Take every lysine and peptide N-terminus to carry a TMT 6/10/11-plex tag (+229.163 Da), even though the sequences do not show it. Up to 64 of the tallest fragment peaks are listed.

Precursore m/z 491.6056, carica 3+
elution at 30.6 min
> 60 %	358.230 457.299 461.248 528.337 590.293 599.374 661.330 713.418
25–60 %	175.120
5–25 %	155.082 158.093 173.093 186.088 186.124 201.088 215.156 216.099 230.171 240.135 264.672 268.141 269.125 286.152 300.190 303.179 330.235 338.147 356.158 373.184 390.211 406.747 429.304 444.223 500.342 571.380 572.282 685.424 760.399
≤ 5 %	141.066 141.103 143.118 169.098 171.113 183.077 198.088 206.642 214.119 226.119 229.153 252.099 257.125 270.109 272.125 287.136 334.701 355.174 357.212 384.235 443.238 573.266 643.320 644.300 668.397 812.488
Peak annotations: 175.120 -> y1 +R; 303.179 -> y2 +Q; 390.211 -> y3 +S; 461.248 -> y4 +A; 590.293 -> y5 +E; 661.330 -> y6 +A; 760.399 -> y7 +V; 358.230 -> b1 +Q; 457.299 -> b2 +V; 528.337 -> b3 +A; 599.374 -> b4 +A; 713.418 -> b5 +N; 812.488 -> b6 +V; 158.093 -> y1-NH3; 286.152 -> y2-NH3; 373.184 -> y3-NH3; 443.238 -> y4-H2O; 444.223 -> y4-NH3; 572.282 -> y5-H2O; 573.266 -> y5-NH3; 287.136 -> y5-NH3++; 643.320 -> y6-H2O; 644.300 -> y6-NH3; 330.235 -> a1; 429.304 -> a2; 500.342 -> a3; 571.380 -> a4; 685.424 -> a5; 143.118 -> VA-CO internal; 171.113 -> VA internal; 173.093 -> AE-CO internal; 183.077 -> AE-H2O internal; 186.088 -> AN internal; 186.124 -> NV-CO internal; 198.088 -> SQ-H2O internal; 201.088 -> AE internal; 214.119 -> NV internal; 216.099 -> SQ internal; 257.125 -> AAN internal; 272.125 -> AEA internal; 230.171 -> whole tag
Match: QVAANVAEASQR
Match confidence: confident
Other possibilities: nothing close
Modified residues: only the fixed ones | Error: +0.3 ppm | Bonds covered: 11 of 11 | Measured neutral mass: 1471.795 Da | Order not fixed by the main ion series: none

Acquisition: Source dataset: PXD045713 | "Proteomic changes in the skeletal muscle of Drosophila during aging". The material is from Drosophila melanogaster. The sample: run type: fraction series; strain: w1118; material: thorax (skeletal muscle), male; mixed conditions: age 1 week and 8 weeks; fraction: 11. Cleaved with trypsin. Fragmentation by HCD; spectra measured on Orbitrap Fusion.